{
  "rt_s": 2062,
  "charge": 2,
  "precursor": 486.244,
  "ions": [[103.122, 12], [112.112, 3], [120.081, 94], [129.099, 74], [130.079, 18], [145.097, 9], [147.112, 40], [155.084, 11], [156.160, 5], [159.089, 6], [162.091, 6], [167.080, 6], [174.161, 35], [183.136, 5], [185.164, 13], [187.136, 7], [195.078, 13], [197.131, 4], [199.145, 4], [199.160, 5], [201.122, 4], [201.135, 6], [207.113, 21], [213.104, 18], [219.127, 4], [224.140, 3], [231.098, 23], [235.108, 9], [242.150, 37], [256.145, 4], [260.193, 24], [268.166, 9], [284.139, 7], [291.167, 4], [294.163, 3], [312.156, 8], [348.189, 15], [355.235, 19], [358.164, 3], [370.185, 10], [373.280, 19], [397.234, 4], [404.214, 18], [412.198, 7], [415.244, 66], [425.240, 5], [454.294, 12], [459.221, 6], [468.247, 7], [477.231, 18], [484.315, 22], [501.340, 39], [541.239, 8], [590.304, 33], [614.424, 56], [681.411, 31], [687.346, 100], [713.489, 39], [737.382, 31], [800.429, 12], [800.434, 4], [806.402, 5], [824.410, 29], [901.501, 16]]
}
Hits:
#1 FSFLEGGSK (confident)
Formula: C45H66N10O14
Bond coverage: 7 of 8
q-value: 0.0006
Neutral mass: 970.473 Da
Residues the ladder does not order: G7-S8
Marked peaks:
120.08 Imm-F
147.11 y1
590.30 y6
737.38 y7
824.41 y8
207.11 a2
477.23 y5
348.19 y4
235.11 b2
459.22 y5-H2O
806.40 y8-H2O
291.17 y3

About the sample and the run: Digestion was done with trypsin.